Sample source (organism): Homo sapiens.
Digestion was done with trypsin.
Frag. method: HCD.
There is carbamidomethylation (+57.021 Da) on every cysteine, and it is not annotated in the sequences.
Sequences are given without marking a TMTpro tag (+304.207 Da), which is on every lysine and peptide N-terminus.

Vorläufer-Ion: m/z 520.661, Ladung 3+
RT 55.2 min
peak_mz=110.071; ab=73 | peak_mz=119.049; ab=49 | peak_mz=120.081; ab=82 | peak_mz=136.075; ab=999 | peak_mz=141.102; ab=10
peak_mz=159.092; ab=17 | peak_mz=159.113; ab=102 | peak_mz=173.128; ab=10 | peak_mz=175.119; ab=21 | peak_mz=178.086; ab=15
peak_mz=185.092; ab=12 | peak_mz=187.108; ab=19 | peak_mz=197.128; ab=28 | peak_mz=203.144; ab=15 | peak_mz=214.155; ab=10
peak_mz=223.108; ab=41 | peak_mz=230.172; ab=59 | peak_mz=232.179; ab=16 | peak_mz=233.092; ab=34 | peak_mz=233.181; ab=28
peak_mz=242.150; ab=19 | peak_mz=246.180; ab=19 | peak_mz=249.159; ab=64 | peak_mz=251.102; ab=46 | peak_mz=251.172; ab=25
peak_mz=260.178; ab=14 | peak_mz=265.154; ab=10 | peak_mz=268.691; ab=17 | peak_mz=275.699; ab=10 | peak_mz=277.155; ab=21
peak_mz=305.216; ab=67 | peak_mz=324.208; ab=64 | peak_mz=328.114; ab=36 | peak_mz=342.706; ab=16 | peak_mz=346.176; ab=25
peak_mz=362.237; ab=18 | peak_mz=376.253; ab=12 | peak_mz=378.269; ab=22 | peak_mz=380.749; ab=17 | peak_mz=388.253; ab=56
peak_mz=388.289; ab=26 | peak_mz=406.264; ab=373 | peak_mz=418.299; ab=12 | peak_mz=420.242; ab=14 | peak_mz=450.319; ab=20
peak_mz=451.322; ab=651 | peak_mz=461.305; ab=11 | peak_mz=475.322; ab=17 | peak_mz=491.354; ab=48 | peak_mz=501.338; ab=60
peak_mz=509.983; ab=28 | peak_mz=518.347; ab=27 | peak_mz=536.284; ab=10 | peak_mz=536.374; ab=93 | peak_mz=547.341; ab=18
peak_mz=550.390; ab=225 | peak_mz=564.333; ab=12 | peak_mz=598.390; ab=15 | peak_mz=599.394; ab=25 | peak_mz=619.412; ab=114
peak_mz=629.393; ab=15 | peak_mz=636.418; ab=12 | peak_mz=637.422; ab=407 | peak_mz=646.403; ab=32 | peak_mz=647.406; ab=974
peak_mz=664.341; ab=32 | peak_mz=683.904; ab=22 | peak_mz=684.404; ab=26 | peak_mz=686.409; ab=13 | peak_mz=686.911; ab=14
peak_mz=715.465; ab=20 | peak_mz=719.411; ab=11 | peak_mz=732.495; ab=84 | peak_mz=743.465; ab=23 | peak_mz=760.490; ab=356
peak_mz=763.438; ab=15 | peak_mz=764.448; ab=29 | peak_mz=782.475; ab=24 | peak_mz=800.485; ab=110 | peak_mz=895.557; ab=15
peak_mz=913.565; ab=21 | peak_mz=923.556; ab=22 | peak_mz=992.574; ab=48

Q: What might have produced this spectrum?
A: TIQLYSVK
Posterior probability: 0.99

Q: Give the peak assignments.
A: 136.075 -> immonium Y | 159.113 -> internal SV-CO | 187.108 -> internal SV | 214.155 -> internal IQ-CO | 223.108 -> internal YS-CO | 233.092 -> internal YS-H2O | 242.150 -> internal IQ | 249.159 -> internal LY-CO | 251.102 -> internal YS | 275.699 -> y2²⁺ | 277.155 -> internal LY | 305.216 -> tag ion | 378.269 -> a1 | 406.264 -> b1 | 451.322 -> y1 | 491.354 -> a2 | 501.338 -> b2-H2O | 550.390 -> y2 | 619.412 -> a3 | 629.393 -> b3-H2O | 637.422 -> y3 | 647.406 -> b3 | 732.495 -> a4 | 743.465 -> b4-NH3 | 760.490 -> b4 | 782.475 -> y4-H2O | 800.485 -> y4 | 895.557 -> y5-H2O | 913.565 -> y5 | 923.556 -> b5 | 992.574 -> b6-H2O

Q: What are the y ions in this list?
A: y1, y2, y3, y4 and y5.

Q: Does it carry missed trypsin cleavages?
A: None present.

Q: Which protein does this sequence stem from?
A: Conserved oligomeric Golgi complex subunit 5 (COG5, Q9UP83), residues 545 to 552.